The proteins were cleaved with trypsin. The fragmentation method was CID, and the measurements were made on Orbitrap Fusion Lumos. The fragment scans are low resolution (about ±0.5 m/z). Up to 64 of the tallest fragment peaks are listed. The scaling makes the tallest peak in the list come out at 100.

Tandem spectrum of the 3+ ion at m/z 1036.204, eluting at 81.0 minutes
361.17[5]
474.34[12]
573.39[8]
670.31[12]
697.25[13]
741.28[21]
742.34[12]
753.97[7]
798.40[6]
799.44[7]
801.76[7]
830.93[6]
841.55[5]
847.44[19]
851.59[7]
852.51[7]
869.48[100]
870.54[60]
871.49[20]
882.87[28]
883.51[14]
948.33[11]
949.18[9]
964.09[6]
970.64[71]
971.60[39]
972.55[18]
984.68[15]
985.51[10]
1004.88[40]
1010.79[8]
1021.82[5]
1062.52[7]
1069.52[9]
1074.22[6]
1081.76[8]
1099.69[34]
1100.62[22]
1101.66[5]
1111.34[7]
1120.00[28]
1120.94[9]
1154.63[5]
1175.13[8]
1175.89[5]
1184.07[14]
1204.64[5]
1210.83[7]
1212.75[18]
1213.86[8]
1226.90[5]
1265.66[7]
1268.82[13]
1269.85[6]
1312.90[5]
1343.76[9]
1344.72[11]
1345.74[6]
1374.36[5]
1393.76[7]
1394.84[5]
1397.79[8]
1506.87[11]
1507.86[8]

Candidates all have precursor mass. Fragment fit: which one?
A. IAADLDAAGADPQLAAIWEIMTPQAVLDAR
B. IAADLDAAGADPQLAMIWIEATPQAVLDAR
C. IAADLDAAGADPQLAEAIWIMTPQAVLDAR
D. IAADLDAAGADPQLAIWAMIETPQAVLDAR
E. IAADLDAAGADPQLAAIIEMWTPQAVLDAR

It's D: IAADLDAAGADPQLAIWAMIETPQAVLDAR.

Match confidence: 99%
Fragment assignments: b10 or y8 = 869.48; y9 = 970.64; b20++ = 1004.88; y9 isotope = 971.60; y10 = 1099.69; b18++ = 882.87; y20++ or b22++ = 1120.00; y10 isotope = 1100.62; y11 = 1212.75; b11 = 984.68; y22++ = 1184.07; b15++ = 697.25; b7 = 670.31; y4 = 474.34; b19++ = 948.33; b16 = 1506.87; b11 isotope = 985.51; y12 = 1343.76; b21++ = 1069.52; y13-NH3 = 1397.79; y11 isotope = 1213.86; y5 = 573.39; b16 isotope = 1507.86; b15 = 1393.76; b16++ = 753.97; b9 = 798.40; a10 = 841.55; b15 isotope = 1394.84; y3 = 361.17